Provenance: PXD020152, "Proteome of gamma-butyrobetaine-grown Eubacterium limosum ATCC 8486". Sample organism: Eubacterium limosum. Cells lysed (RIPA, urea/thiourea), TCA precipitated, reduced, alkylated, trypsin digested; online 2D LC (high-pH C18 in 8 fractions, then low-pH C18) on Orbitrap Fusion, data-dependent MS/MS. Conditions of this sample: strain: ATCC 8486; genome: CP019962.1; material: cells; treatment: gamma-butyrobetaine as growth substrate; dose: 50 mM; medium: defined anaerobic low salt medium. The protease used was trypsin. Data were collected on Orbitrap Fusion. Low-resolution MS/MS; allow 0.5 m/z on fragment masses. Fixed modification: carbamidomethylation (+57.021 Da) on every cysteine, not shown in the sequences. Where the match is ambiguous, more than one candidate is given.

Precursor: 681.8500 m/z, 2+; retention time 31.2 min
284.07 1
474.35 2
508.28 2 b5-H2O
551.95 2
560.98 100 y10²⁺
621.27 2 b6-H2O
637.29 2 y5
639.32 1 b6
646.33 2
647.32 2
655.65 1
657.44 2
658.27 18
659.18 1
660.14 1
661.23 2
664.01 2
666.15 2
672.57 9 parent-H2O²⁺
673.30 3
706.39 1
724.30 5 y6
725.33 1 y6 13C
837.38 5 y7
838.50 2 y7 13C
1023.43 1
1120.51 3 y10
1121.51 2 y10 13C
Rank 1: ELPN(deam)ALSYAIDR (0.95)
PTMs: deamidation on N4; Mass error: +2.0 ppm; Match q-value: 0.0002; Precursor neutral mass: 1361.685 Da